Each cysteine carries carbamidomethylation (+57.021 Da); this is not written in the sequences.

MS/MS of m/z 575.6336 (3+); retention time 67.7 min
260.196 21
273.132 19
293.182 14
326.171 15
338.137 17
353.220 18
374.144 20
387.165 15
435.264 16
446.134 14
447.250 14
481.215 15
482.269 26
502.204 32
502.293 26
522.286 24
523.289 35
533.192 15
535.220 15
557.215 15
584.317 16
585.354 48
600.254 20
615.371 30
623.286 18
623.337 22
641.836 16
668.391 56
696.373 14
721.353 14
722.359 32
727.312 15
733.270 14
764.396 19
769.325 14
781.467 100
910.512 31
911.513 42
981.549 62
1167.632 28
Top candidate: VALCNWAELT(-h2o)PEVLK (confidence 90%)
Modifications: dehydration on T10
Mass error: -10.3 ppm
Matched intensity: 46%
Order taken from the database: V1-L3, C4-N5, P11-V13, L14-K15
What each peak is: 260.196 is y2, 585.354 is y5, 293.182 is y5(2+), 668.391 is y6, 781.467 is y7, 910.512 is y8, 981.549 is y9, 1167.632 is y10, 584.317 is y10(2+), 721.353 is y12(2+), 447.250 is y8-17(2+), 482.269 is y9-18(2+), 727.312 is b6-17, 387.165 is int(WAE)

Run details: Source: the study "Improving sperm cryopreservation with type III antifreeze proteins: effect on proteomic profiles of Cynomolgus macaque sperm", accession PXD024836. Conditions of this sample: organism: Macaca fascicularis; material: sperm. For digestion, trypsin was used. Measured on timsTOF Pro.